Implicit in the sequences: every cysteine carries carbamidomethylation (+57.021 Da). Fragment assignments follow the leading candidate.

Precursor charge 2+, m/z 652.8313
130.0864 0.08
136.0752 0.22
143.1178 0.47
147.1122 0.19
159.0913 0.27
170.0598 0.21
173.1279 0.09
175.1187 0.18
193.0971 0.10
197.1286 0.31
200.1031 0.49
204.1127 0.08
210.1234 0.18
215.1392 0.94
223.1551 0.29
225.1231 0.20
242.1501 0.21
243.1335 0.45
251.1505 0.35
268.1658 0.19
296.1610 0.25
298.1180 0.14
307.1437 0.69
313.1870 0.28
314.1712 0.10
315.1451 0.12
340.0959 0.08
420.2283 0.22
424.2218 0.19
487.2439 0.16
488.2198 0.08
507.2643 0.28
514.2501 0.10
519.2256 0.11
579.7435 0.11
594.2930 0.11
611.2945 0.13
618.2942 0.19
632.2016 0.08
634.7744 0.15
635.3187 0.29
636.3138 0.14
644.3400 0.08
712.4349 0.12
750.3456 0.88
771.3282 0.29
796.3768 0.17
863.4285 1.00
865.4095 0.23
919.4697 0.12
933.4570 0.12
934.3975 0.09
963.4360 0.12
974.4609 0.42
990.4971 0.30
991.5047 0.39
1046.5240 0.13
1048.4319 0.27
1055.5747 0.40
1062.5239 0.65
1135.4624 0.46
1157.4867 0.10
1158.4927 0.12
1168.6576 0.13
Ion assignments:
y7 863.43
a2 215.14
y6 750.35
y2 307.14
y9 1062.52
int(AQ) 200.10
b2 243.13
y8-NH3 974.46
y5 635.32
int(LAQ) 313.19
y4 507.26
b3-H2O 296.16
y3 420.23
int(QL) 242.15
b2-H2O 225.12
y5-NH3 618.29
y1 147.11
b4-H2O 424.22
y8-H2O++ 487.24
b3 314.17
y1-NH3 130.09
Proposed sequence: ELAQLDQSICK 99%
Elemental formula: C54H93N15O20S | Monoisotopic mass: 1303.6442 Da | Matched intensity: 51% | From protein: Divergent protein kinase domain 2A (Dipk2a, Q3USZ8) | Protein's organism: Mus musculus | Precursor neutral mass: 1303.648 Da

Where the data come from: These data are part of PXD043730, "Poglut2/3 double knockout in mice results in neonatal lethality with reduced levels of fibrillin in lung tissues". This one is from Mus musculus. The digest was prepared with trypsin. The instrument was Q Exactive, and the fragmentation method was HCD.